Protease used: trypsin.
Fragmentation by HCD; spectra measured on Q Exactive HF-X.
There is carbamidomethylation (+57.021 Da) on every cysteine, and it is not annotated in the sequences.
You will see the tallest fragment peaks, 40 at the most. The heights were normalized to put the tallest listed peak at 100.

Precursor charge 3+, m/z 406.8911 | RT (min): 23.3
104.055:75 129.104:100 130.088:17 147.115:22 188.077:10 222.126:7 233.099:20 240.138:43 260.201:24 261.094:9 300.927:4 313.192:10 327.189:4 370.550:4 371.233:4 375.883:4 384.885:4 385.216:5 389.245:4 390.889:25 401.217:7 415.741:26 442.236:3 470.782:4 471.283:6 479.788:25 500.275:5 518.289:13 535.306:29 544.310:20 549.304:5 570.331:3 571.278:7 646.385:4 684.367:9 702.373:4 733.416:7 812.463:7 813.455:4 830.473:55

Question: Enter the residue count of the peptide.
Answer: The peptide has 10 residues.

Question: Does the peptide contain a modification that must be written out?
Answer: Nope.

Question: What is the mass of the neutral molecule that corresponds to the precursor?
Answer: That works out to 1217.651 Da: (m/z − 1.00728) × 3.

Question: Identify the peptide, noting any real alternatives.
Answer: MEKPSKEELK (99%)

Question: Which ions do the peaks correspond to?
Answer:
- immonium M, 104.055
- y1-H2O, 129.104
- y1-NH3, 130.088
- y1, 147.115
- a2, 233.099
- y2, 260.201
- b2, 261.094
- KPS internal, 313.192
- y3-H2O, 371.233
- y3, 389.245
- precursor-NH3³⁺, 401.217
- y7²⁺, 415.741
- EKPS internal, 442.236
- y8-H2O²⁺, 470.782
- y8²⁺, 479.788
- y4-H2O, 500.275
- y4, 518.289
- y9-H2O²⁺, 535.306
- y9²⁺, 544.310
- PSKEE internal, 571.278
- y5, 646.385
- PSKEEL internal, 684.367
- y6, 733.416
- y7-H2O, 812.463
- y7, 830.473

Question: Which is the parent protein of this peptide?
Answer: Peptide methionine sulfoxide reductase MsrB (msrB, A0A2R8A1G6, Carnobacterium divergens), residues 1 to 10.

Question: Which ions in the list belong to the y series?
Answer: y1, y2, y3, y4, y5, y6, y7, y8 and y9.